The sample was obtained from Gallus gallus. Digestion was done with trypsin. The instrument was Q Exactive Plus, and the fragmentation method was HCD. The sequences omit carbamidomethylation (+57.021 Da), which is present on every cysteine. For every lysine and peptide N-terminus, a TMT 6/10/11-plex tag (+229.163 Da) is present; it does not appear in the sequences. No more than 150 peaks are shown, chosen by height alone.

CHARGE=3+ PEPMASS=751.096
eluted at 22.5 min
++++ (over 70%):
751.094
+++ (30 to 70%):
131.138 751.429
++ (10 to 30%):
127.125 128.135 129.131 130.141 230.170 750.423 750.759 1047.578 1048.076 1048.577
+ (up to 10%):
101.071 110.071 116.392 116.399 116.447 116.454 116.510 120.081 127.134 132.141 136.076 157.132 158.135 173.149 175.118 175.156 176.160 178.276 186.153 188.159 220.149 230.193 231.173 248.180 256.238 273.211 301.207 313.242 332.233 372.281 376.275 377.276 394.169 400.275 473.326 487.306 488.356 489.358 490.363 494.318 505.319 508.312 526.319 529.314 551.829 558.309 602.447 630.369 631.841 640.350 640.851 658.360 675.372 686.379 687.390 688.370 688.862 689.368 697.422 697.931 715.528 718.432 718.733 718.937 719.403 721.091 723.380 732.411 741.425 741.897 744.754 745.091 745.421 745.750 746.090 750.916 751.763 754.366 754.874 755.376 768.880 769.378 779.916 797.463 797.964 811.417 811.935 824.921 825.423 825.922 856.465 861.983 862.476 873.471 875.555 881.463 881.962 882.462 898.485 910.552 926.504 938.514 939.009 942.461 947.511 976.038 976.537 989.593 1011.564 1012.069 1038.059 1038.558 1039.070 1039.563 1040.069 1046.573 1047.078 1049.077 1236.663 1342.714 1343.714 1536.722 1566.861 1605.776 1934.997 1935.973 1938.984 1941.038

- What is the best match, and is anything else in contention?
  AVEEKSCNCLLLK (prob. 0.99)

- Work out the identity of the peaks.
  reporter ion at 127.13; reporter ion at 127.13; reporter ion at 128.14; reporter ion at 129.13; reporter ion at 130.14; reporter ion at 131.14; reporter ion iso1 at 132.14; cleaved tag at 230.17; cleaved tag iso1 at 231.17; a(1) at 273.21; b(1) at 301.21; a(2) at 372.28; y(1) at 376.28; y(1) iso1 at 377.28; b(2) at 400.28; internal EK at 487.31; y(2) at 489.36; y(2) iso1 at 490.36; b(5)^2+ at 508.31; b(3) at 529.31; b(6)^2+ at 551.83; y(3) at 602.45; a(4) at 630.37; b(7)^2+ at 631.84; b(4)-H2O at 640.35; b(4) at 658.36; b(8)^2+ at 688.86; b(8)^2+ iso1 at 689.37; y(4) at 715.53; p-H2O^3+ at 745.09; p-NH3^3+ at 745.42; p-NH3^3+ iso1 at 745.75; p-NH3^3+ iso2 at 746.09; p^3+ at 751.09; p^3+ iso1 at 751.43; p^3+ iso2 at 751.76; b(9)^2+ at 768.88; b(9)^2+ iso1 at 769.38; y(9)^2+ at 797.46; y(9)^2+ iso1 at 797.96; b(10)^2+ at 825.42; b(10)^2+ iso1 at 825.92; y(10)^2+ at 861.98; y(5) at 875.56; b(11)^2+ at 881.96; b(11)^2+ iso1 at 882.46; y(11)^2+ at 926.50; b(12)^2+ at 938.51; b(12)^2+ iso1 at 939.01; y(12)^2+ at 976.04; y(12)^2+ iso1 at 976.54; y(6) at 989.59; y(8) at 1236.66

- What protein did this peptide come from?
  Alpha-enolase (ENO1, P51913), residues 331 to 343.

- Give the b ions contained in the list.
  b1, b2, b3, b4, b5, b6, b7, b8, b9, b10, b11 and b12.